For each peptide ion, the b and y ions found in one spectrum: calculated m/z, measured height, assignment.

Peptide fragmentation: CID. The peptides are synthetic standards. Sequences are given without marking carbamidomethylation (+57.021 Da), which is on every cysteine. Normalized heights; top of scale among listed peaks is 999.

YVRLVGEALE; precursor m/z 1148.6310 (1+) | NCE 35
(419.2401,120) b3;
(532.3242,40) b4;
(617.3141,20) y6;
(631.3926,100) b5;
(688.4141,130) b6;
(730.3981,30) y7;
(817.4567,999) b7;
(886.4993,120) y8;
(888.4938,320) b8;
(985.5677,90) y9;
(1001.5778,689) b9

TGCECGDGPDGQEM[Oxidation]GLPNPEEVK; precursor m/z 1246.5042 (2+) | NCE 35
(375.2238,10) y3;
(601.3192,280) y5;
(608.1803,20) b5;
(715.3621,30) y6;
(780.2287,180) b7;
(812.4149,999) y7;
(837.2502,20) b8;
(925.4989,60) y8;
(982.5204,170) y9;
(1022.9330,40) y19(2+);
(1049.3298,220) b10;
(1087.4542,30) y20(2+);
(1106.3513,10) b11;
(1129.5558,120) y10;
(1167.4696,40) y21(2+);
(1195.9803,20) y22(2+);
(1234.4099,30) b12;
(1258.5984,70) y11;
(1363.4525,70) b13;
(1386.6570,20) y12;
(1443.6785,290) y13;
(1510.4879,70) b14;
(1558.7053,20) y14;
(1567.5094,30) b15;
(1655.7582,70) y15;
(1680.5935,490) b16;
(1712.7795,320) y16;
(1777.6462,10) b17;
(1827.8065,40) y17;
(1884.8280,60) y18;
(1891.6891,180) b18

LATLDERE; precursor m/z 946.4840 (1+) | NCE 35
(286.1761,50) b3;
(304.1616,210) y2;
(399.2602,10) b4;
(433.2041,999) y3;
(514.2871,30) b5;
(548.2311,50) y4;
(643.3297,20) b6;
(661.3151,40) y5;
(762.3629,60) y6;
(799.4308,589) b7;
(833.4000,40) y7

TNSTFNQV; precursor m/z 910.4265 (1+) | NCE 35
(360.1878,253) y3;
(404.1776,28) b4;
(507.2562,225) y4;
(551.2460,155) b5;
(608.3038,211) y5;
(665.2889,352) b6;
(695.3359,408) y6;
(793.3475,999) b7;
(809.3788,28) y7

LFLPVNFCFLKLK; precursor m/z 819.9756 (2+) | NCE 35
(260.1969,20) y2;
(261.1598,90) b2;
(374.2438,40) b3;
(388.2918,10) y3;
(501.3759,10) y4;
(535.2968,20) y8(2+);
(570.3650,20) b5;
(633.3574,999) y10(2+);
(648.4443,30) y5;
(684.4079,120) b6;
(690.3809,559) b11(2+);
(746.9229,30) b12(2+);
(763.4336,90) y12(2+);
(808.4750,60) y6;
(955.5434,60) y7;
(991.5070,20) b8;
(1069.5863,120) y8;
(1138.5754,20) b9;
(1168.6547,30) y9;
(1251.6594,20) b10;
(1265.7075,480) y10;
(1378.7915,30) y11;
(1379.7544,60) b11;
(1492.8385,40) b12

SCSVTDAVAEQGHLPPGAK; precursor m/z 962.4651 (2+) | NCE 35
(335.1020,20) b3;
(372.2242,70) y4;
(434.1704,30) b4;
(469.2769,709) y5;
(517.2749,20) y10(2+);
(535.2181,20) b5;
(552.7935,20) y11(2+);
(582.3610,120) y6;
(602.3276,10) y12(2+);
(637.8462,20) y13(2+);
(650.2450,50) b6;
(671.7883,30) b13(2+);
(695.3597,20) y14(2+);
(719.4199,50) y7;
(721.2821,80) b7;
(728.3303,10) b14(2+);
(745.8835,40) y15(2+);
(776.4413,170) y8;
(795.4177,20) y16(2+);
(820.3505,80) b8;
(825.3831,40) b16(2+);
(838.9338,100) y17(2+);
(853.8938,20) b17(2+);
(889.4124,100) b18(2+);
(891.3876,80) b9;
(904.4999,140) y9;
(918.9491,100) y18(2+);
(1020.4302,20) b10;
(1033.5425,120) y10;
(1104.5796,460) y11;
(1148.4888,30) b11;
(1203.6481,210) y12;
(1205.5103,20) b12;
(1274.6852,230) y13;
(1342.5692,140) b13;
(1389.7122,80) y14;
(1455.6533,999) b14;
(1490.7598,40) y15;
(1552.7061,50) b15;
(1589.8282,10) y16;
(1777.8174,30) b18

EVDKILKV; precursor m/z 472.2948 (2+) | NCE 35
(229.1183,136) b2;
(246.1812,456) y2;
(344.1452,49) b3;
(349.7078,37) b6(2+);
(358.2393,123) y6(2+);
(359.2653,333) y3;
(407.7735,247) y7(2+);
(413.7553,999) b7(2+);
(585.3243,123) b5;
(600.4443,148) y5;
(698.4083,271) b6;
(715.4713,358) y6;
(814.5397,148) y7;
(826.5033,222) b7

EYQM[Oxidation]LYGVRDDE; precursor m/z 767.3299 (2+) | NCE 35
(263.0874,20) y2;
(378.1143,20) y3;
(421.1718,20) b3;
(534.2155,959) y4;
(557.2477,10) y9(2+);
(568.2072,30) b4;
(578.7764,20) b9(2+);
(621.2770,190) y10(2+);
(633.2839,120) y5;
(636.2899,60) b10(2+);
(681.2913,120) b5;
(690.3053,999) y6;
(693.8033,160) b11(2+);
(702.8087,30) y11(2+);
(844.3546,180) b6;
(853.3687,599) y7;
(901.3760,50) b7;
(966.4527,210) y8;
(1000.4445,340) b8;
(1113.4882,160) y9;
(1156.5455,70) b9;
(1241.5466,30) y10;
(1271.5725,20) b10;
(1386.5995,20) b11

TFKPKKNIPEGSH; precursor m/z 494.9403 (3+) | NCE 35
(156.0768,87) y1;
(249.1234,76) b2;
(263.6164,141) y5(2+);
(300.1302,43) y3;
(365.7342,76) b6(2+);
(377.2183,22) b3;
(422.7556,76) b7(2+);
(429.1729,33) y4;
(441.2274,98) y8(2+);
(474.2711,22) b4;
(479.2976,999) b8(2+);
(505.2749,22) y9(2+);
(526.2256,825) y5;
(527.8240,65) b9(2+);
(553.8013,706) y10(2+);
(592.3453,76) b10(2+);
(602.3661,54) b5;
(617.8488,652) y11(2+);
(620.8561,33) b11(2+);
(639.3097,54) y6;
(664.3721,271) b12(2+);
(730.4610,33) b6;
(753.3526,76) y7;
(881.4476,22) y8;
(957.5880,65) b8;
(1009.5425,11) y9

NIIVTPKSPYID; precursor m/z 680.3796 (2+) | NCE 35
(228.1343,211) b2;
(247.1288,127) y2;
(341.2183,619) b3;
(383.7447,28) b7(2+);
(410.1922,42) y3;
(427.2607,42) b8(2+);
(440.2867,352) b4;
(460.7398,70) y8(2+);
(475.7871,56) b9(2+);
(507.2449,324) y4;
(510.2740,56) y9(2+);
(541.3344,464) b5;
(557.3188,450) b10(2+);
(566.8160,169) y10(2+);
(594.2770,113) y5;
(613.8608,703) b11(2+);
(623.3581,253) y11(2+);
(638.3872,310) b6;
(722.3719,84) y6;
(766.4822,127) b7;
(819.4247,999) y7;
(853.5142,352) b8;
(920.4724,886) y8;
(950.5670,28) b9;
(1019.5408,830) y9;
(1113.6302,732) b10;
(1132.6249,619) y10;
(1226.7144,14) b11

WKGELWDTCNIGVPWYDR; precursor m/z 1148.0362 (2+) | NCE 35
(453.2092,30) y3;
(501.2456,10) b4;
(614.3297,40) b5;
(639.2885,20) y4;
(736.3413,999) y5;
(800.4090,40) b6;
(835.4097,50) y6;
(892.4312,310) y7;
(915.4359,150) b7;
(990.9491,20) y16(2+);
(1005.5153,50) y8;
(1016.4836,30) b8;
(1054.9966,20) y17(2+);
(1119.5582,60) y9;
(1176.5143,20) b9;
(1279.5889,60) y10;
(1290.5571,40) b10;
(1380.6365,240) y11;
(1403.6412,140) b11;
(1460.6627,30) b12;
(1495.6635,150) y12;
(1559.7311,539) b13;
(1681.7428,110) y13;
(1794.8268,40) y14;
(1842.8632,20) b15;
(1980.8909,60) y16

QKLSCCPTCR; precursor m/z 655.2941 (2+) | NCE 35
(335.1496,176) y2;
(370.2449,176) b3;
(533.2501,529) y4;
(591.2648,118) y9(2+);
(617.3076,118) b5;
(693.2807,294) y5;
(853.3113,353) y6;
(940.3434,999) y7;
(1053.4275,940) y8